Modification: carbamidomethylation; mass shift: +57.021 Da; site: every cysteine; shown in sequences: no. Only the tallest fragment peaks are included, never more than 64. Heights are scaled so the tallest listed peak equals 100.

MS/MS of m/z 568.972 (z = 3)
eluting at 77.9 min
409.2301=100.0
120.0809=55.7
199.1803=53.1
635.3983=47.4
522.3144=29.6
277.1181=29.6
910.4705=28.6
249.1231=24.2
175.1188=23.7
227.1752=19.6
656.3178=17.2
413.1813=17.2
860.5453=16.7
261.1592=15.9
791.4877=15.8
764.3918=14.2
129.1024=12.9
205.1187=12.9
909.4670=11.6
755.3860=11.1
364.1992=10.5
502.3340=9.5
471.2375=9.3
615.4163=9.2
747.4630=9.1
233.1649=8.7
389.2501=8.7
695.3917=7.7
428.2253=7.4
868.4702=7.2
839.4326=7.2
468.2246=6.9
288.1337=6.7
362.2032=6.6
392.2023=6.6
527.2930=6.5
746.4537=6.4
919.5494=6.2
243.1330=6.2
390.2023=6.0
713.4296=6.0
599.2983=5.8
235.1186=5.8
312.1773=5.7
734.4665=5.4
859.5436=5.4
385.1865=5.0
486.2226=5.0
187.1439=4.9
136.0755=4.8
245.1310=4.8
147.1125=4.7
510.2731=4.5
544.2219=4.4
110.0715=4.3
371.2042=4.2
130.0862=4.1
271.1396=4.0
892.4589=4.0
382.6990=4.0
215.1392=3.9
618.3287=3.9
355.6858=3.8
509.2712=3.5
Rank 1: [-17.0265]-QGFPMK[+114.0429]QGVLLPHR - 0.99
Modifications: cyclisation to pyroglutamate on the N-terminus and a diglycine remnant of ubiquitin on K6
Chemical formula: C77H121N23O19S
Calculated monoisotopic mass: 1703.8930 Da
Cleavages seen: 11 of 13
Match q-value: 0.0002
Protein: 40S ribosomal protein S6 (A0A0F7SYU1)
Taxon: Phaffia rhodozyma
Peak assignments: 110.0715 (imm H); 120.0809 (imm F); 175.1188 (y1); 199.1803 (internal-LL-CO); 205.1187 (y3++); 227.1752 (internal-LL); 235.1186 (internal-PH); 288.1337 (a3); 312.1773 (y2); 371.2042 (internal-K[+114.0429]Q); 385.1865 (a4); 392.2023 (y3-NH3); 409.2301 (y3); 413.1813 (b4); 428.2253 (internal-K[+114.0429]QG); 471.2375 (internal-PMK[+114.0429]); 486.2226 (b8++); 522.3144 (y4); 527.2930 (internal-K[+114.0429]QGV); 544.2219 (b5); 599.2983 (internal-PMK[+114.0429]Q); 635.3983 (y5); 656.3178 (internal-PMK[+114.0429]QG); 695.3917 (y11++); 734.4665 (y6); 755.3860 (internal-PMK[+114.0429]QGV); 791.4877 (y7); 919.5494 (y8)

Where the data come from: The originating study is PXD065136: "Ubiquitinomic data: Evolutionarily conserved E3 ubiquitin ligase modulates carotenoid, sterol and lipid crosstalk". The origin of the sample is Phaffia rhodozyma. enzyme=trypsin. Precursors were fragmented using HCD; instrument: Q Exactive HF-X.